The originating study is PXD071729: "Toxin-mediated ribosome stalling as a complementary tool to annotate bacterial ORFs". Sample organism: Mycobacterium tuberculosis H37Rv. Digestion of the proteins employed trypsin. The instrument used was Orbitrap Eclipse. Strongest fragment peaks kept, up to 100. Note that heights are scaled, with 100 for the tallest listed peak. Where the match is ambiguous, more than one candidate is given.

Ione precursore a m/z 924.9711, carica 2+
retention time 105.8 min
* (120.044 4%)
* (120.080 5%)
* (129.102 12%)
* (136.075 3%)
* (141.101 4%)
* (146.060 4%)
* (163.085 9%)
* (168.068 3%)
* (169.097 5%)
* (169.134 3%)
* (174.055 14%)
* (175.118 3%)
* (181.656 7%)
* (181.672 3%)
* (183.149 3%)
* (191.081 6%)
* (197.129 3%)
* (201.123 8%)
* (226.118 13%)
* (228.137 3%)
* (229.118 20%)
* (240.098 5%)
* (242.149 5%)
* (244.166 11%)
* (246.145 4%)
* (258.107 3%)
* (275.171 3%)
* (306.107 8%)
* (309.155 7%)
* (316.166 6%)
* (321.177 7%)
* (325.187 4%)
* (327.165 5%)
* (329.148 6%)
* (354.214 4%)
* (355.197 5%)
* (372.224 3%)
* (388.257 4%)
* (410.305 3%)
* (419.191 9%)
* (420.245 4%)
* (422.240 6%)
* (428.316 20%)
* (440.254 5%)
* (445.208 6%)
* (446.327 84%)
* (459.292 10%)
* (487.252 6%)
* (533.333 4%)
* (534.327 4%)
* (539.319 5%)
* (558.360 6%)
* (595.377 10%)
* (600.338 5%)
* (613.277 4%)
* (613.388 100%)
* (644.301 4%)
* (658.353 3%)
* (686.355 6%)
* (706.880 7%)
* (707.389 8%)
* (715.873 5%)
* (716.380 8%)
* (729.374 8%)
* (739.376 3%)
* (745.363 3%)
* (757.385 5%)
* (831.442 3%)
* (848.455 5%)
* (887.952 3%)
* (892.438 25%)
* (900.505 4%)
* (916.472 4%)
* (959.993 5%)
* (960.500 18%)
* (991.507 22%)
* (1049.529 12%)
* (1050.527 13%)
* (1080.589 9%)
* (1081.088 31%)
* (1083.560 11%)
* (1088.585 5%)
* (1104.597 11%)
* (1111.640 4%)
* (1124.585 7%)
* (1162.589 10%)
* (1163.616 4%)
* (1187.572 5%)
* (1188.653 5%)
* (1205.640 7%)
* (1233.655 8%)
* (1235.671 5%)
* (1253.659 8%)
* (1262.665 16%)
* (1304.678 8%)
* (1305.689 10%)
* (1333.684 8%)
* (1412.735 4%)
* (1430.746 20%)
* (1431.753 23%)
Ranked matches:
  LDW[Trp->Kynurenin]PAGTIVYEIDQPK (90%)
Modified residues: oxidation to kynurenine on W3 | Molecular formula: C85H129N19O27 | Theoretical neutral mass: 1847.9305 Da | Precursor mass error: -1.6 ppm | Backbone bonds with an ion: 13 of 15
Matched peaks:
| m/z | ion |
|---|---|
| 892.438 | y7 |
| 1431.753 | y13 iso1 |
| 991.507 | y8 |
| 229.118 | b2 |
| 1430.746 | y13 |
| 1262.665 | y11 |
| 226.118 | internal PAG |
| 129.102 | y1-H2O |
| 244.166 | y2 |
| 1104.597 | y9 |
| 419.191 | b3 |
| 716.380 | y13²⁺ iso1 |
| 201.123 | a2 |
| 1333.684 | y12 |
| 729.374 | y6 |
| 706.880 | y13-H2O²⁺ |
| 1205.640 | y10 |
| 487.252 | y4 |
| 539.319 | internal PAGTIV |
| 600.338 | y5 |
| 715.873 | y13²⁺ |
| 327.165 | internal PAGT |
| 355.197 | y3-NH3 |
| 1412.735 | y13-H2O |
| 354.214 | y3-H2O |
| 916.472 | precursor-NH3²⁺ |
| 644.301 | b6 |
| 658.353 | y12-H2O²⁺ |
| 745.363 | b7 |
| 372.224 | y3 |
| 136.075 | immonium Y |